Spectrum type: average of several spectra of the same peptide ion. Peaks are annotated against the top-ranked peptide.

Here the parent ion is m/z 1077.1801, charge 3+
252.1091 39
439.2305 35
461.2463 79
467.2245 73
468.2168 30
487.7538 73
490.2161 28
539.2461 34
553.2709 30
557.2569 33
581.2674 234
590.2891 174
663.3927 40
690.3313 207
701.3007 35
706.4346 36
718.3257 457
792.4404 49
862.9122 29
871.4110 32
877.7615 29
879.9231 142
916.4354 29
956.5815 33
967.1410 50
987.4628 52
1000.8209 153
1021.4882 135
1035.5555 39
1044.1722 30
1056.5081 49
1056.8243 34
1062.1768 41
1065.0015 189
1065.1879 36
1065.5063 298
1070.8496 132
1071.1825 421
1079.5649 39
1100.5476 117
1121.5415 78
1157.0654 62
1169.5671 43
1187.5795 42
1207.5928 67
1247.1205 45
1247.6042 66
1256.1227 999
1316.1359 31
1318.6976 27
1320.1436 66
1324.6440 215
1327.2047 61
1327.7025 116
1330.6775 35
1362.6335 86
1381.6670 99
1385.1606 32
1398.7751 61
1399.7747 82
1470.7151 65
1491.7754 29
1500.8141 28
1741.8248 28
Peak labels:
  461.2463 y_5
  590.2891 y_6
  487.7538 y_9^2+
  879.9231 y_19^2+
  1021.4882 y_21^2+
  1065.0015 y_22^2+
  1121.5415 y_23^2+
  1157.0654 y_24^2+
  1207.5928 y_25^2+
  1256.1227 y_26^2+
  1324.6440 y_27^2+
  467.2245 b_4
  1741.8248 y_19-NH3
  871.4110 y_19-NH3^2+
  1247.1205 y_26-H2O^2+
  1247.6042 y_26-NH3^2+
  1316.1359 y_27-NH3^2+
  701.3007 b_6-H2O
  439.2305 a_4
  1071.1825 p-H2O^3+
  468.2168 int. SPWP
  1065.5063 y_22^2+ M+1
Best candidate: VETHN[Deamidated]HPTAISPWPGAATGSGGEIRDEGATGR
Estimated confidence: fairly confident, 90%
Mods: deamidation on N5; Chemical formula: C136H209N43O49; Bond coverage: 12 of 31; Protein: Phosphoribosylformylglycinamidine synthase (purL, P15254)

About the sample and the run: The sample analysed here came from Escherichia coli. Tandem mass spectra were obtained by HCD.